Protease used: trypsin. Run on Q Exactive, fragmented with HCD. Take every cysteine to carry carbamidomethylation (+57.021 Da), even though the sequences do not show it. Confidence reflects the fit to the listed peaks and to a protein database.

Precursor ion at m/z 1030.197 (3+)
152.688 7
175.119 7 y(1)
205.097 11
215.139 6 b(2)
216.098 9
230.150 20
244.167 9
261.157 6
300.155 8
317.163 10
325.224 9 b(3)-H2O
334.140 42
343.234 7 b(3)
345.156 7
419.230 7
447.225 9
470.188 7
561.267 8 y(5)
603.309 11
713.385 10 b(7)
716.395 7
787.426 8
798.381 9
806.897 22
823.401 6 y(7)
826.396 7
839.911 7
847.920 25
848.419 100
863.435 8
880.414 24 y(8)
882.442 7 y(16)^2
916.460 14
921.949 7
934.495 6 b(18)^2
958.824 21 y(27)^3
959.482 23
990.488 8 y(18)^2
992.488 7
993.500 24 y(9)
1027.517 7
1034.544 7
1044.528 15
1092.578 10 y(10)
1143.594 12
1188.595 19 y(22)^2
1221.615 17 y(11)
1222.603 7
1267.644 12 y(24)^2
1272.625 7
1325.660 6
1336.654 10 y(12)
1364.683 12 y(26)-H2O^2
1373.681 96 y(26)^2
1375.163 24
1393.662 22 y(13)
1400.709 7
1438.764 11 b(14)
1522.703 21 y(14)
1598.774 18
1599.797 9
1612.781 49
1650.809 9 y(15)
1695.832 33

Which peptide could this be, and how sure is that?
LTKPDGTPISVSELKEGDEVLGYVEEAGR - 99%